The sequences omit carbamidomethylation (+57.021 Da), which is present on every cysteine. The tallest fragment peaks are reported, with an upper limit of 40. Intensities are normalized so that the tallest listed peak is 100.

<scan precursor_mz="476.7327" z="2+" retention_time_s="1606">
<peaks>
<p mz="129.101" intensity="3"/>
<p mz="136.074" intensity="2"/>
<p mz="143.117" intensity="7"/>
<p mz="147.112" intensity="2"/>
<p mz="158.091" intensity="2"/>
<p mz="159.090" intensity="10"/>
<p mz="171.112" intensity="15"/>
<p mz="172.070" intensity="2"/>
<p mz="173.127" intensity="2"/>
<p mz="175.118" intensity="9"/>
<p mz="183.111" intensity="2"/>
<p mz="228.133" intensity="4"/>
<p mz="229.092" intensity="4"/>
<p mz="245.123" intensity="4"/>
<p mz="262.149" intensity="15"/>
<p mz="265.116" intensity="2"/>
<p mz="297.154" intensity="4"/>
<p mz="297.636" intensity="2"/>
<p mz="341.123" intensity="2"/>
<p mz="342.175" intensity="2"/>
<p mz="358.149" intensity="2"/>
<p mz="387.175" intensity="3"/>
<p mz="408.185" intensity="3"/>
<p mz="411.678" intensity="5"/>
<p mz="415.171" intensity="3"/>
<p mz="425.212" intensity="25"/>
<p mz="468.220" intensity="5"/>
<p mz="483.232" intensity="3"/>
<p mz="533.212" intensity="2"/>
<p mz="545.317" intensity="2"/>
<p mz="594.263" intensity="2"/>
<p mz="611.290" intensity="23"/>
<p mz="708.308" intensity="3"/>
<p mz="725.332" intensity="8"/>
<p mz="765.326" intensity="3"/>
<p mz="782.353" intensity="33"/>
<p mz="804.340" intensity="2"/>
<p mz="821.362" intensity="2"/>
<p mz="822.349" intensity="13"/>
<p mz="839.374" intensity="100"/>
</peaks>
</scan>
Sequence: LGGNWYSR
Certainty: 0.99
PTMs: none; Error: -5.7 ppm; Cleavages seen: 7 of 7; Protein match: Conserved protein/domain typically associated with flavoprotein oxygenase DIM6/NTAB family-like protein (Fjoh_1593, A5FJK1); Protein positions: 186-193; Taxon: Flavobacterium johnsoniae; Stretches of unproven order: none
Annotation: 136.074 -> imm Y | 143.117 -> a2 | 158.091 -> y1-NH3 | 159.090 -> imm W | 171.112 -> b2 | 172.070 -> int(GN) | 175.118 -> y1 | 228.133 -> b3 | 229.092 -> int(GGN) | 245.123 -> y2-NH3 | 262.149 -> y2 | 297.636 -> y4-NH3^2+ | 342.175 -> b4 | 358.149 -> int(GNW) | 408.185 -> y3-NH3 | 411.678 -> y7-NH3^2+ | 415.171 -> int(GGNW) | 425.212 -> y3 | 468.220 -> precursor-NH3^2+ | 594.263 -> y4-NH3 | 611.290 -> y4 | 708.308 -> y5-NH3 | 725.332 -> y5 | 765.326 -> y6-NH3 | 782.353 -> y6 | 821.362 -> y7-H2O | 822.349 -> y7-NH3 | 839.374 -> y7

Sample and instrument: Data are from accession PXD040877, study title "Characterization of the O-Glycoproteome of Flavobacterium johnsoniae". The sample under study is from Flavobacterium johnsoniae UW101. The study characterises the O-glycoproteome of the gliding Bacteroidota bacterium Flavobacterium johnsoniae, identifying glycosylation sites and the major glycan structure. Cells were fractionated into membrane (cell envelope), soluble and culture fluid fractions. Each fraction was separated by SDS-PAGE into 12 bands and analysed. Experimental condition: strain: UW101; material: soluble fraction; extract: SDS-PAGE gel bands, trypsin digest. Peptides were generated by digestion with trypsin. What were the spectra measured on? Orbitrap Fusion Lumos.